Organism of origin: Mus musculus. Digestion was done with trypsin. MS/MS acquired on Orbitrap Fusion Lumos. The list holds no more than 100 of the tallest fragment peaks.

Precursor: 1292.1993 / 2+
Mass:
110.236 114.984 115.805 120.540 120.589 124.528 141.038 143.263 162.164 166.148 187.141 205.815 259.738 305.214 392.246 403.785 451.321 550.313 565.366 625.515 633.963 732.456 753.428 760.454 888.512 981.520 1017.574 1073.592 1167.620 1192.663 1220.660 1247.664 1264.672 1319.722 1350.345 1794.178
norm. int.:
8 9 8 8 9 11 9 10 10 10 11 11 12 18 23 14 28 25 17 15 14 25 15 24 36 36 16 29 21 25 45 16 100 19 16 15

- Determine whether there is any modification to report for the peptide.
  Yes, this peptide carries a TMTpro tag on the N-terminus and a TMTpro tag on K20.

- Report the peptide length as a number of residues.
  Number of residues: 20.

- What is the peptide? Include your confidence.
  [TMTpro]-STGPIQGAGFVPSVGTEENK[TMTpro] 0.99

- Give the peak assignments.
  451.32 (y1), 565.37 (y2), 981.52 (y6), 1167.62 (y8), 1264.67 (y9), 392.25 (b1), 550.31 (b3), 760.45 (b5), 888.51 (b6), 1073.59 (b9), 1220.66 (b10), 1319.72 (b11), 732.46 (a5), 1192.66 (a10), 305.21 (tag ion)